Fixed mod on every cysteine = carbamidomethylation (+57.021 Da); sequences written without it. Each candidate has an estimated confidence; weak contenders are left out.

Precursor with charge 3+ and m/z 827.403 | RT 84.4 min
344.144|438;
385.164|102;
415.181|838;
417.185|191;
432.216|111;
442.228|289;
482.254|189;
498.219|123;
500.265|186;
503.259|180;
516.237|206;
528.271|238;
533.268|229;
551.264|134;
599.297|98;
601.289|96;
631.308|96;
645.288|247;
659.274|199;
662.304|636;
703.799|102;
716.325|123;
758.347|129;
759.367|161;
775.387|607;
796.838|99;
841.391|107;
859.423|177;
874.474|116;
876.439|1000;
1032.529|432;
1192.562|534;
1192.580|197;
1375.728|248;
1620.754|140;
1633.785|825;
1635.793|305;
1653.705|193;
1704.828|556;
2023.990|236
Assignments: 432.216 = y4; 533.268 = y5; 662.304 = y6; 775.387 = y7; 876.439 = y8; 1032.529 = y10; 1192.562 = y11; 1633.785 = y16; 1704.828 = y17; 344.144 = b3; 415.181 = b4; 528.271 = b5; 516.237 = y5-17; 645.288 = y6-17; 859.423 = y8-17; 442.228 = internal PSSAV
Sequences that fit:
- DIDAIFTAPSSAVCGVTLETNGNK | 0.99
Mods: only the fixed ones; Calculated mass: 2479.1901 Da; Observed mass: 2479.187 Da; Order not shown by the fragments: D1-D3, F6-T7, P9-V13, G15-V16, N21-K24

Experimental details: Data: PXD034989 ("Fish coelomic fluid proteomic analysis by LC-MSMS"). Proteolysis: trypsin. Measured on timsTOF Pro.